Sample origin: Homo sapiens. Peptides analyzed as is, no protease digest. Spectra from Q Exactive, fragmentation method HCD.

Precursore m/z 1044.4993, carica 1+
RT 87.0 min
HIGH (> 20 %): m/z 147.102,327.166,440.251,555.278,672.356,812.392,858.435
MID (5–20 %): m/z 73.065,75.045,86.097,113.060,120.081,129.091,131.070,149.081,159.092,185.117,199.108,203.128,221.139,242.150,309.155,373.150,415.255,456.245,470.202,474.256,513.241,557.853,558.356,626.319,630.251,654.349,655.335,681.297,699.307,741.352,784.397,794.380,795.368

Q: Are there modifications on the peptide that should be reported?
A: None.

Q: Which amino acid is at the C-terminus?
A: V, valine.

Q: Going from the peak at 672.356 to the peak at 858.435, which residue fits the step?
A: Peak-to-peak difference 186.079; matches tryptophan (W), residue mass 186.079.

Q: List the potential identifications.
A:
1. GEWPTQLDV, probability 99%

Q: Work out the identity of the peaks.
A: y4 (474.26); y6 (672.36); y7 (858.44); b3 (373.15); b4 (470.20); b6 (699.31); b7 (812.39); y4-H2O (456.25); y6-H2O (654.35); y6-NH3 (655.34); b6-H2O (681.30); b7-H2O (794.38); b7-NH3 (795.37); a7 (784.40); int PT (199.11); int QL (242.15); int PTQ-H2O (309.16); int PTQ (327.17); int PTQL (440.25); int PTQLD (555.28); immonium L/I (86.10); immonium W (159.09)

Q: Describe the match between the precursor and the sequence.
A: Referenced to the computed m/z of 1044.4997, the error is -0.3 ppm.

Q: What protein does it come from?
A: Amidophosphoribosyltransferase (PPAT, Q06203), residues 21 to 29.